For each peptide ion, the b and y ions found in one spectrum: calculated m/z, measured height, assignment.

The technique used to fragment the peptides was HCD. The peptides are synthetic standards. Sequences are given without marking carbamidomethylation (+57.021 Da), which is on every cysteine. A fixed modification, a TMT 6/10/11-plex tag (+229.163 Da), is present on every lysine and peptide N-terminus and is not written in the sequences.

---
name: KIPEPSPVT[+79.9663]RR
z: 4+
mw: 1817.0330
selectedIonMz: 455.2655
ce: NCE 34
mz_values: [166.114,175.119,294.218,331.220,350.760,399.286,463.807,512.334,555.850,587.428,700.512]
intensity_values: [4,23,18,1,48,2,100,6,21,2,1]
label: ["y(2)^2+","y(1)","b(1)^2+","y(2)","b(2)^2+","b(3)^2+","b(4)^2+","b(5)^2+","b(6)^2+","b(1)","b(2)"]

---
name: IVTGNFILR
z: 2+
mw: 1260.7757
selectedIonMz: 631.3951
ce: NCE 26
mz_values: [175.119,288.203,343.254,401.287,442.323,543.370,714.435,719.420,820.468,861.503,919.536,974.587,1087.671]
intensity_values: [87,9,84,8,27,13,17,13,34,63,100,65,63]
label: ["y(1)","y(2)","b(1)","y(3)","b(2)","b(3)","b(5)","y(6)","y(7)","b(6)","y(8)","b(7)","b(8)"]

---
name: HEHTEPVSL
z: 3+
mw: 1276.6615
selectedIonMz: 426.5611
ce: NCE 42
mz_values: [110.071,132.102,184.118,219.134,248.639,317.169,367.229,367.693,432.214,480.740,496.272,633.331,734.378,863.421]
intensity_values: [63,72,1,44,2,67,55,30,22,5,100,31,4,6]
label: ["immonium H","y(1)","b(1)^2+","y(2)","b(2)^2+","b(3)^2+","b(1)","b(4)^2+","b(5)^2+","b(6)^2+","b(2)","b(3)","b(4)","b(5)"]

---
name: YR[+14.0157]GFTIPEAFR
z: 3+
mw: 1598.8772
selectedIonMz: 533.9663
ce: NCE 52
mz_values: [175.119,282.179,310.164,310.690,322.187,393.224,393.234,434.748,491.290,522.267,563.350,604.333,604.337,619.320,620.372,732.404,767.440,833.452,868.488,981.572,1037.542]
intensity_values: [100,21,3,12,8,34,100,19,4,22,5,3,6,31,3,3,4,2,7,3,5]
label: ["y(1)","b(2)^2+","y(5)^2+","b(3)^2+","y(2)","y(3)","b(1)","b(5)^2+","b(6)^2+","y(4)","b(2)","y(10)^2+","b(8)^2+","y(5)","b(3)","y(6)","b(4)","y(7)","b(5)","b(6)","y(9)"]

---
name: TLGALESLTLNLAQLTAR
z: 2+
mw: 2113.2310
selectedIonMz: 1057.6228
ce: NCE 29
mz_values: [175.119,331.218,347.204,444.302,501.323,572.361,588.346,659.383,685.445,772.468,814.487,886.510,901.519,999.595,1014.603,1100.642,1115.651,1213.726,1228.735,1300.758,1342.778,1429.801,1455.862,1526.899,1542.885,1613.922,1670.944,1768.042,1784.028]
intensity_values: [45,81,17,61,37,80,21,22,73,21,77,46,42,20,51,63,34,24,21,100,22,92,24,38,51,21,86,16,64]
label: ["y(1)","b(1)","y(3)","b(2)","b(3)","b(4)","y(5)","y(6)","b(5)","y(7)","b(6)","y(8)","b(7)","y(9)","b(8)","y(10)","b(9)","y(11)","b(10)","y(12)","b(11)","y(13)","b(12)","b(13)","y(14)","y(15)","y(16)","b(15)","y(17)"]

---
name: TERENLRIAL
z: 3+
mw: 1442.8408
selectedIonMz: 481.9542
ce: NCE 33
mz_values: [132.102,203.139,308.684,331.218,373.206,430.227,460.260,472.324,486.769,492.801,557.322,564.820,585.408,699.451,828.494]
intensity_values: [100,69,62,17,24,52,55,31,59,66,41,14,34,45,41]
label: ["y(1)","y(2)","b(3)^2+","b(1)","b(4)^2+","b(5)^2+","b(2)","y(4)","b(6)^2+","y(8)^2+","y(9)^2+","b(7)^2+","y(5)","y(6)","y(7)"]

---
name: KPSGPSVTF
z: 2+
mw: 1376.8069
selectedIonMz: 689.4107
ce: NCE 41
mz_values: [166.086,267.134,414.771,463.297,506.813,550.287,556.347,587.428,606.871,771.513,791.393,828.534,925.587,1012.619,1111.688]
intensity_values: [13,12,38,10,100,2,19,54,8,5,10,10,3,13,2]
label: ["y(1)","y(2)","b(4)^2+","b(5)^2+","b(6)^2+","y(5)","b(7)^2+","b(1)","b(8)^2+","b(3)","y(8)","b(4)","b(5)","b(6)","b(7)"]